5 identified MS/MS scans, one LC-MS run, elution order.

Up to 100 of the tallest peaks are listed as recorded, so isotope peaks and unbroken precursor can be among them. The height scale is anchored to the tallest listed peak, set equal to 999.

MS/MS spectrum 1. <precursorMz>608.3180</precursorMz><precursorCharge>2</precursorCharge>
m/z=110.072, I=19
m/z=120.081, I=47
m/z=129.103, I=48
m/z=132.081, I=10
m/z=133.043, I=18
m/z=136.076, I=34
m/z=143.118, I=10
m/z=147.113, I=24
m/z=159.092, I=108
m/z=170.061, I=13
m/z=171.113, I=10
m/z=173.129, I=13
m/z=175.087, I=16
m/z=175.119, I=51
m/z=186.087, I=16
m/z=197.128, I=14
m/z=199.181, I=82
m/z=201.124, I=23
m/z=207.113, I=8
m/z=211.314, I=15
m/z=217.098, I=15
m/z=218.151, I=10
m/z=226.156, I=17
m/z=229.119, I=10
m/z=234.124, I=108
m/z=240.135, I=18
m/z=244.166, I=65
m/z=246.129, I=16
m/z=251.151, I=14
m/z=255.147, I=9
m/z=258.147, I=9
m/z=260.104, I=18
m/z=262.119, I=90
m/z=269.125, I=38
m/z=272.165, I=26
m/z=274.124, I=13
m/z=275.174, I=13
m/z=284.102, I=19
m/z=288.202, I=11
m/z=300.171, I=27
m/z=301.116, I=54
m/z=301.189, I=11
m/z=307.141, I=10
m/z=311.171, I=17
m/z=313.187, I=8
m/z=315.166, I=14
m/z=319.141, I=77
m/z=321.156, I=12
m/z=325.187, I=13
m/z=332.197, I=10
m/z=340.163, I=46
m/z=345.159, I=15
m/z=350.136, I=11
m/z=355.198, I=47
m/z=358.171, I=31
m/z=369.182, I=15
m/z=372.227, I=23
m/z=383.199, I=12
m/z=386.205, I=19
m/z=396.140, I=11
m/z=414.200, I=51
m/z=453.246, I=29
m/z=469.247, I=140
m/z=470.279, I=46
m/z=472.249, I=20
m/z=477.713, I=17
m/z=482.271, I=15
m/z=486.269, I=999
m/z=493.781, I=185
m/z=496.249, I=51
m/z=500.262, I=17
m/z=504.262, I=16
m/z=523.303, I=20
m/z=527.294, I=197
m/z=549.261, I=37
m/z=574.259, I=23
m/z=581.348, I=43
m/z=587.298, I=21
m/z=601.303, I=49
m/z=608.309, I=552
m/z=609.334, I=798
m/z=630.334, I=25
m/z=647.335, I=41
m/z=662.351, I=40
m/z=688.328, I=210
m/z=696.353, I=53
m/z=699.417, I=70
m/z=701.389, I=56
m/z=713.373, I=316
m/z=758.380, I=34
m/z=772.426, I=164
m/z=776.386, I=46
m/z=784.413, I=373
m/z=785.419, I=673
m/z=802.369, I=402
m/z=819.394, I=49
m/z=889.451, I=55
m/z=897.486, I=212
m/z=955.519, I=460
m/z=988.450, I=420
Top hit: LLWNSDPGNAK picked at isotope +1
ID confidence: 99%
Explained intensity: 31%; Precursor neutral mass: 1214.621 Da (M+1 peak)
Ions assigned:
* 129.103 = y1-H2O
* 147.113 = y1
* 159.092 = Imm-W
* 199.181 = a2
* 201.124 = y2-NH3
* 218.151 = y2
* 269.125 = int. PGN
* 315.166 = y3-NH3
* 332.197 = y3
* 340.163 = int. PGNA
* 486.269 = y5
* 527.294 = b4
* 688.328 = y7
* 802.369 = y8
* 988.450 = y9

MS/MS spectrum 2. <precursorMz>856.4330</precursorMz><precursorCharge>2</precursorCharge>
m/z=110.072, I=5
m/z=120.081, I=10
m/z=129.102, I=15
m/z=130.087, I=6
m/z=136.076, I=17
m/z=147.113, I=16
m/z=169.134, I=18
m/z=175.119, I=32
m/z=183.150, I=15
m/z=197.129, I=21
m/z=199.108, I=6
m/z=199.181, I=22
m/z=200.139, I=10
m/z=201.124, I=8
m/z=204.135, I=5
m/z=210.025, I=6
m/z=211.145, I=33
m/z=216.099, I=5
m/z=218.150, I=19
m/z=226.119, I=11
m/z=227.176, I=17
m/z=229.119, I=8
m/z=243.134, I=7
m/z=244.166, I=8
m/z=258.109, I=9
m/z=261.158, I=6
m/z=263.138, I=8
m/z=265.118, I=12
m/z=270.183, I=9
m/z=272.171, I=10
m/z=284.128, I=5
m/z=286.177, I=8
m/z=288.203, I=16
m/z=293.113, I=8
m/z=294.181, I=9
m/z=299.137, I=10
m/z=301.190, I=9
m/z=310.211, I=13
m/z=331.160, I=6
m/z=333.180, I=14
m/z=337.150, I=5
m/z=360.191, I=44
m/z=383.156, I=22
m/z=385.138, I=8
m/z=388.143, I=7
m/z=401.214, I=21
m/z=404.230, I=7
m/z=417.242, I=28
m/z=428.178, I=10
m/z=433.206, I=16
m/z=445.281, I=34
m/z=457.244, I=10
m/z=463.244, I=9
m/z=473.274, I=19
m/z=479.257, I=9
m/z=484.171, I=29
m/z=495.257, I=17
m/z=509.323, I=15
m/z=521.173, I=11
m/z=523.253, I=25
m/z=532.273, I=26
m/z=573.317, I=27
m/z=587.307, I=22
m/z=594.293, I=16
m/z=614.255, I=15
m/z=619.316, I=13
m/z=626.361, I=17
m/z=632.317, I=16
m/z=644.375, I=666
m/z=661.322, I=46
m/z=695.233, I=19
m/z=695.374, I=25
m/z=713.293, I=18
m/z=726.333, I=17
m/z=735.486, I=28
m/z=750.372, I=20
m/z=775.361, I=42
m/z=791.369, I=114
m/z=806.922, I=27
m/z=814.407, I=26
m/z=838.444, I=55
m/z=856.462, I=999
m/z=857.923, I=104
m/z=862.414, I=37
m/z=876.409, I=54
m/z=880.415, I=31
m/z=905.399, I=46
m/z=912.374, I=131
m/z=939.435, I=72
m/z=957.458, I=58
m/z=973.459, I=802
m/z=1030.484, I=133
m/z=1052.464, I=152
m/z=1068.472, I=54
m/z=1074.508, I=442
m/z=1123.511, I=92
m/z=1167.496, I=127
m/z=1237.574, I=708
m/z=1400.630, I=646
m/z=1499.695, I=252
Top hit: LPVYYTPSQEDELR picked at isotope +2
ID confidence: 99%
Explained intensity: 48%; Precursor neutral mass: 1710.851 Da (M+2 peak)
Ions assigned:
* 136.076 = Imm-Y
* 169.134 = int. PV-CO
* 175.119 = y1
* 183.150 = a2
* 197.129 = int. PV
* 199.108 = int. TP
* 211.145 = b2
* 216.099 = int. SQ
* 243.134 = int. EL
* 258.109 = int. QE
* 263.138 = int. VY
* 265.118 = int. YT
* 288.203 = y2
* 310.211 = b3
* 360.191 = int. PVY
* 417.242 = y3
* 445.281 = a4
* 473.274 = b4
* 523.253 = int. PVYY
* 532.273 = y4
* 661.322 = y5
* 876.409 = y7
* 973.459 = y8
* 1074.508 = y9
* 1237.574 = y10
* 1400.630 = y11
* 1499.695 = y12

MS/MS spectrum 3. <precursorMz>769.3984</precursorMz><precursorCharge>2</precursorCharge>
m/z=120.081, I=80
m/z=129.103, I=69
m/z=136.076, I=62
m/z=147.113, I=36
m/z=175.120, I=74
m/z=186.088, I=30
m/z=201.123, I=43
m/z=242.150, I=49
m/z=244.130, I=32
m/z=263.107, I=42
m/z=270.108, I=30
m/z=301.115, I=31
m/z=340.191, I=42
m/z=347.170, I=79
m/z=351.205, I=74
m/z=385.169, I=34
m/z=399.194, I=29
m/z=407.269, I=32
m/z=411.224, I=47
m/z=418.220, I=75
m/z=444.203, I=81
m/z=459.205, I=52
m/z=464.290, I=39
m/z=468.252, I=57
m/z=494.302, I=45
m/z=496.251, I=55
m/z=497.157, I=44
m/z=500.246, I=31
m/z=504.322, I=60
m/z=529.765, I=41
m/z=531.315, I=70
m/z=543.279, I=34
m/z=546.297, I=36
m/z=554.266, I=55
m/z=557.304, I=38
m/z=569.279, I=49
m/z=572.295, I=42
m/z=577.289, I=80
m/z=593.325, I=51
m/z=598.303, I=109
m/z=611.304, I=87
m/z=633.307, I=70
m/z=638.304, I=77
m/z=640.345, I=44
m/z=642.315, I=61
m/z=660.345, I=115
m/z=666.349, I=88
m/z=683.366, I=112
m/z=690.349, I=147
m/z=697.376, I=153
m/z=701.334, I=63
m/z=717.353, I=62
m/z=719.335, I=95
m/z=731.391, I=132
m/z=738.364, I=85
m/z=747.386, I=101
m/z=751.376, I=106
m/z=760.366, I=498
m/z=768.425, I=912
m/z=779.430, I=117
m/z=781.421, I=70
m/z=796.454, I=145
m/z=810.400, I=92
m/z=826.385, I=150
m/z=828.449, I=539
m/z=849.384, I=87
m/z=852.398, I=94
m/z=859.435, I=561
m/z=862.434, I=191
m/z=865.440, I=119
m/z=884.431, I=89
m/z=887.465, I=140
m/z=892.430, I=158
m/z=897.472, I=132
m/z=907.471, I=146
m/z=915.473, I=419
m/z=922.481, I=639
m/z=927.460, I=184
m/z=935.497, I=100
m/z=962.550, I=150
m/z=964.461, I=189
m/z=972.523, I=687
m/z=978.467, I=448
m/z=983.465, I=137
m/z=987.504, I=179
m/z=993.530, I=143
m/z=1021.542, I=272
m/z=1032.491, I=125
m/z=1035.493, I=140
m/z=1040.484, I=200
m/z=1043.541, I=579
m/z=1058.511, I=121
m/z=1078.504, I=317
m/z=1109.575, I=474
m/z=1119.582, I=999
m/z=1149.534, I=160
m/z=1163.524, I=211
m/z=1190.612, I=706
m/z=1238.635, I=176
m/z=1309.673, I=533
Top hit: AFQAFLVTYSYAR picked at isotope +1
ID confidence: 99%
Explained intensity: 24%; Precursor neutral mass: 1536.782 Da (M+1 peak)
Ions assigned:
* 120.081 = Imm-F
* 136.076 = Imm-Y
* 175.120 = y1
* 347.170 = b3
* 496.251 = y4
* 660.345 = b6-H2O
* 760.366 = y6
* 859.435 = y7
* 972.523 = y8
* 1119.582 = y9
* 1190.612 = y10

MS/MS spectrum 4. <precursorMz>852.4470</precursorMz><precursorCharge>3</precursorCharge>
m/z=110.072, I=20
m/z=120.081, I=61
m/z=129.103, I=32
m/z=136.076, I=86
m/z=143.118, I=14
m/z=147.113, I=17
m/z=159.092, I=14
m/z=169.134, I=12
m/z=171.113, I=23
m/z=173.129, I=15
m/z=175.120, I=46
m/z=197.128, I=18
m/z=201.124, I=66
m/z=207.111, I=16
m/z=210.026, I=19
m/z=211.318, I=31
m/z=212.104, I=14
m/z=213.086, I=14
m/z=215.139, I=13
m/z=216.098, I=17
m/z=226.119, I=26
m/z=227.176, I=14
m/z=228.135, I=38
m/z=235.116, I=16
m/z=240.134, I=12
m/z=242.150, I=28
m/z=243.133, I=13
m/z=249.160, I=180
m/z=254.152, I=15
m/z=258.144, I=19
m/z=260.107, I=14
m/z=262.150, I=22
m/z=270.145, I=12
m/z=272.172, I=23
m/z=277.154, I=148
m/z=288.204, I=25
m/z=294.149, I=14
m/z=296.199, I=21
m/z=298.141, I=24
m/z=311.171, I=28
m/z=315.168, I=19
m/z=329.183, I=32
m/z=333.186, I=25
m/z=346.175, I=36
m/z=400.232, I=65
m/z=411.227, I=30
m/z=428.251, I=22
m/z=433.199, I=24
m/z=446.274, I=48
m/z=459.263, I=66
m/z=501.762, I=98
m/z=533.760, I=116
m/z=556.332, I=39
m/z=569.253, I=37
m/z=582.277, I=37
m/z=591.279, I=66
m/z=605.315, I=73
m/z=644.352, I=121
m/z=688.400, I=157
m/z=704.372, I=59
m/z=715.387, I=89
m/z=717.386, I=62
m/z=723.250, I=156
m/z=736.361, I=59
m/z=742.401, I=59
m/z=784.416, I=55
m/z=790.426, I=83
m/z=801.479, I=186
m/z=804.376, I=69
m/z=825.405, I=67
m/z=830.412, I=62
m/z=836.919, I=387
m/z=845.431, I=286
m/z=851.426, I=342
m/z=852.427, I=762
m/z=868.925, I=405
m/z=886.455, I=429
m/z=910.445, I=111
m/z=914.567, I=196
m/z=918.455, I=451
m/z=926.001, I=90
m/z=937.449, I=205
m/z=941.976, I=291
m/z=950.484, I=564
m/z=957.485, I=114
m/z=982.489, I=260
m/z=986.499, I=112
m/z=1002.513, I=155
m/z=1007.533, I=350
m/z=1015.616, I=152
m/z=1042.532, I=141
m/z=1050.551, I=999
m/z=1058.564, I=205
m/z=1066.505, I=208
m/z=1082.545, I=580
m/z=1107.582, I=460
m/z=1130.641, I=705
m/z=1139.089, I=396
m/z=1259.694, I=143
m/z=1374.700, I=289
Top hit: YLISLQVSQQVIDFSM(+15.99)ERPAGR picked at isotope +2
ID confidence: 99%
Explained intensity: 47%; Precursor neutral mass: 2554.319 Da (M+2 peak)
Ions assigned:
* 120.081 = Imm-F
* 136.076 = Imm-Y
* 175.120 = y1
* 226.119 = int. PAG
* 249.160 = a2
* 277.154 = b2
* 311.171 = int. SLQ-H2O
* 315.168 = int. QVS
* 329.183 = int. SLQ
* 400.232 = y4
* 428.251 = int. SLQV
* 459.263 = b4-H2O
* 501.762 = y9-CH4SO²⁺
* 533.760 = y9²⁺
* 556.332 = y5
* 582.277 = y10-H2O²⁺
* 591.279 = y10²⁺
* 825.405 = y14²⁺
* 836.919 = y15-CH4SO²⁺
* 868.925 = y15²⁺
* 886.455 = y16-CH4SO²⁺
* 918.455 = y16²⁺
* 950.484 = y17-CH4SO²⁺
* 982.489 = y17²⁺
* 1002.513 = y9-CH4SO
* 1050.551 = y19-CH4SO²⁺
* 1066.505 = y9
* 1082.545 = y19²⁺
* 1139.089 = y20²⁺
* 1259.694 = b11

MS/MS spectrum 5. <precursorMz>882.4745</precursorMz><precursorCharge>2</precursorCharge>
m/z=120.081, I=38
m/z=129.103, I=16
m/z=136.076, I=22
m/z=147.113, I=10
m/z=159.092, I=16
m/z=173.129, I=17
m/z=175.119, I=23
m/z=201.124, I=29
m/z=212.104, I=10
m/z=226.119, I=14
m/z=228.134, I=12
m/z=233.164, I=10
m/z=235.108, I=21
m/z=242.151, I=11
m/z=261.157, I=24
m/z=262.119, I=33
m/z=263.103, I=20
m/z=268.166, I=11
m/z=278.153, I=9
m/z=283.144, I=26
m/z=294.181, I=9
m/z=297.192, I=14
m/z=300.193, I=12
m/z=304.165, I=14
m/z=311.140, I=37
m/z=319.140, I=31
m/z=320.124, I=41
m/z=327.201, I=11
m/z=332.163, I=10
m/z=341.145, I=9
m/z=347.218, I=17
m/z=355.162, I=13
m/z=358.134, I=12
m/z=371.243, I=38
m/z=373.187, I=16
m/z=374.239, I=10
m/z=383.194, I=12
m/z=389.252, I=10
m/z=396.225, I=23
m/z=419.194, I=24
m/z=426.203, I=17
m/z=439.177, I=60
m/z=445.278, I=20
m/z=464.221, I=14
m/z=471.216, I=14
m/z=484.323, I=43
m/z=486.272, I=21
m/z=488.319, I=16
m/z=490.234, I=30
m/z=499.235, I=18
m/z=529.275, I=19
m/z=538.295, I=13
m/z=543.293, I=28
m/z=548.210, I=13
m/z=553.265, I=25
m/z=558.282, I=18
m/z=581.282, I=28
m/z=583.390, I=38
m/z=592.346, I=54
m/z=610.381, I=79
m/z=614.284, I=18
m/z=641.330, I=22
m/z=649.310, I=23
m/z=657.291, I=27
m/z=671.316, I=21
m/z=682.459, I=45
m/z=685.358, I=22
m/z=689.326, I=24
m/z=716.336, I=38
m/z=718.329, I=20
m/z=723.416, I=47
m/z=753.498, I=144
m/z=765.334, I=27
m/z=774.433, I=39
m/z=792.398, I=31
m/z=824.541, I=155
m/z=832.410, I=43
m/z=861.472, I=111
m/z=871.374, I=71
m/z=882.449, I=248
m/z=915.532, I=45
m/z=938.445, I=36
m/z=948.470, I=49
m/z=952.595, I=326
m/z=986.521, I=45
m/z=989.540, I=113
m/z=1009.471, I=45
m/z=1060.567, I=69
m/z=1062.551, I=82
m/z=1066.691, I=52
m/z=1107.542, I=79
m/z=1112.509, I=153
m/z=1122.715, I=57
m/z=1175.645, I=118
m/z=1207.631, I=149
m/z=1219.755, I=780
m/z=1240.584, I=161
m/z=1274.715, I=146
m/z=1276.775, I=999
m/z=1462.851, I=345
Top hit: N(+0.98)FGVAVINENLFALNK
ID confidence: 85%
Explained intensity: 11%; Precursor neutral mass: 1762.934 Da
Ions assigned:
* 120.081 = Imm-F
* 129.103 = y1-H2O
* 147.113 = y1
* 235.108 = a2
* 261.157 = y2
* 263.103 = b2
* 320.124 = b3
* 374.239 = y3
* 419.194 = b4
* 445.278 = y4
* 490.234 = b5
* 592.346 = y5
* 685.358 = b7-NH3
* 1062.551 = y9
* 1175.645 = y10
* 1274.715 = y11

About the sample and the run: The study's record names Homo sapiens and Toxoplasma gondii RH. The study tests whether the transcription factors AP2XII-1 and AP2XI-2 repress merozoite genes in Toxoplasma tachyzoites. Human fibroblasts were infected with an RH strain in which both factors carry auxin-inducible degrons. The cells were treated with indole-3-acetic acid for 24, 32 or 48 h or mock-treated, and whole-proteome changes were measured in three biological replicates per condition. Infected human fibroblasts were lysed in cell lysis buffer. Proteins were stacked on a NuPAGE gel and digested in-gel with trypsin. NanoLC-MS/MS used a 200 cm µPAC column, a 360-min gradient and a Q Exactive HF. The sample: strain: RH AP2XII-1 mAID / AP2XI-2 mAID; material: infected human foreskin fibroblast cells; genotype: AP2XII-1 and AP2XI-2 conditional double knockdown (auxin-inducible degron); treatment: indole-3-acetic acid (AP2 depletion); time: 48 h; medium: DMEM with 10% fetal bovine serum. Digestion of the proteins employed trypsin. The instrument used was Q Exactive HF.